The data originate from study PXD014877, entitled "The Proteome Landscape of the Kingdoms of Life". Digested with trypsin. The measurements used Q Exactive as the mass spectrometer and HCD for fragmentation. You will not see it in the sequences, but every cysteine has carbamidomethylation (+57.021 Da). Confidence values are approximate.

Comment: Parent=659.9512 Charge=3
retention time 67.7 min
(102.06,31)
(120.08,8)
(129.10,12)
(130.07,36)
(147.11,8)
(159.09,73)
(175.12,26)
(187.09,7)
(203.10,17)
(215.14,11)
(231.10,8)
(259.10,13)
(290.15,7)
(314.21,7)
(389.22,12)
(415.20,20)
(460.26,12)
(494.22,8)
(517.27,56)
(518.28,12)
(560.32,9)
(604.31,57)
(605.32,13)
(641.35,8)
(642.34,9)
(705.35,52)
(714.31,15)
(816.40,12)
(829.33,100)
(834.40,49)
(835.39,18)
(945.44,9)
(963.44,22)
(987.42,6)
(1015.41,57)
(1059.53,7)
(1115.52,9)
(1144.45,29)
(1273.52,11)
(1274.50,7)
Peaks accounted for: 175.12 y1 | 290.15 y2 | 389.22 y3 | 460.26 y4 | 517.27 y5 | 604.31 y6 | 705.35 y7 | 834.40 y8 | 963.44 y9 | 415.20 b3 | 714.31 b6 | 829.33 b7 | 1015.41 b8 | 1144.45 b9 | 1273.52 b10 | 816.40 y8-H2O | 945.44 y9-H2O | 987.42 a8 | 203.10 int. ET-CO | 231.10 int. ET | 259.10 int. EE | 102.06 immonium E | 159.09 immonium W
Rank 1: REEPSDN(deam)WEETSGAVDR, high, 99%
Theoretical neutral mass: 1976.8348 Da; Mass error: -1.5 ppm; Share of listed intensity explained: 79%; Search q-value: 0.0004; Protein: Protein CDV3 homolog (CDV3, Q5ZLH9); Position in protein: 113-129; Observed mass: 1976.832 Da; Order not shown by the fragments: R1-E3, P4-D6